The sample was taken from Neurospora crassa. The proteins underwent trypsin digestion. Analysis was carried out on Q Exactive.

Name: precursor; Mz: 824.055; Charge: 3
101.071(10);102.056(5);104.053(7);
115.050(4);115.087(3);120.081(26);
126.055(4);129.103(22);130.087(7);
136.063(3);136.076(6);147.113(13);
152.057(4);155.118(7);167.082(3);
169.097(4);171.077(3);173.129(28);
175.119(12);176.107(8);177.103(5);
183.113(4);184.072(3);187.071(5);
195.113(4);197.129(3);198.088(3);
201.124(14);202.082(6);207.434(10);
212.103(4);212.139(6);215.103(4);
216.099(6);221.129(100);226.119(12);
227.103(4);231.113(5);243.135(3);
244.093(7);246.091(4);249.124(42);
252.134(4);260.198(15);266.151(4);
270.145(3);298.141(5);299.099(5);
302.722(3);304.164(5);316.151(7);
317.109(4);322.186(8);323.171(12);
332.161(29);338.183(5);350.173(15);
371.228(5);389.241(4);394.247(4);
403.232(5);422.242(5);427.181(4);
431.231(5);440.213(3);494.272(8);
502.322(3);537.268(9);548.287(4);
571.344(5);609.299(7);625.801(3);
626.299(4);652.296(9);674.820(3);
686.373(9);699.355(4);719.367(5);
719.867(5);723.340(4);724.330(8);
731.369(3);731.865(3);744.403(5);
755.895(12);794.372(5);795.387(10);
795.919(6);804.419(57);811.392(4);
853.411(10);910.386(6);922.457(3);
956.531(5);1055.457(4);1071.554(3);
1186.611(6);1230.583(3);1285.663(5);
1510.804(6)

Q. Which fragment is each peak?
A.
m/z 147.113: y(1) +K
m/z 260.198: y(2) +L
m/z 389.241: y(3) +E
m/z 502.322: y(4) +L
m/z 853.411: y(15)²⁺
m/z 249.124: b(2) +TF
m/z 350.173: b(3) +T
m/z 129.103: y(1)-H2O
m/z 130.087: y(1)-NH3
m/z 371.228: y(3)-H2O
m/z 571.344: y(5)-H3PO4
m/z 652.296: y(5)-NH3
m/z 686.373: y(6)-H3PO4
m/z 1186.611: y(11)-H3PO4
m/z 1285.663: y(12)-H3PO4
m/z 755.895: y(14)-H3PO4²⁺
m/z 804.419: y(15)-H3PO4²⁺
m/z 231.113: b(2)-H2O
m/z 332.161: b(3)-H2O
m/z 431.231: b(4)-H2O
m/z 221.129: a(2)
m/z 173.129: TV-CO internal
m/z 183.113: TV-H2O internal
m/z 184.072: SN-H2O internal
m/z 187.071: DA internal
m/z 195.113: PP internal
m/z 201.124: TV internal
m/z 202.082: SN internal
m/z 212.103: NP internal
m/z 215.103: VD internal
m/z 226.119: PQ internal
m/z 243.135: LE internal
m/z 298.141: TVD-H2O internal
m/z 299.099: DSN-H2O internal
m/z 316.151: TVD internal
m/z 317.109: DSN internal
m/z 323.171: PPQ internal
m/z 422.242: PPQV internal
m/z 440.213: PQVD internal
m/z 537.268: PPQVD internal
m/z 101.071: imm. Q
m/z 102.056: imm. E
m/z 120.081: imm. F

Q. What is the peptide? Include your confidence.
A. TFTVDSNPPQVDDAAKDS(+79.97)LELK
Match probability: 0.90

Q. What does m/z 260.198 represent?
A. The ion at m/z 260.198 is y(2), corresponding to the last 2 residues (LK), charge 1+.

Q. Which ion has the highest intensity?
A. m/z 221.129 is a(2): the first 2 residues (TF), charge 1+, minus CO.

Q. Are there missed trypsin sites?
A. The count is 1, after K16.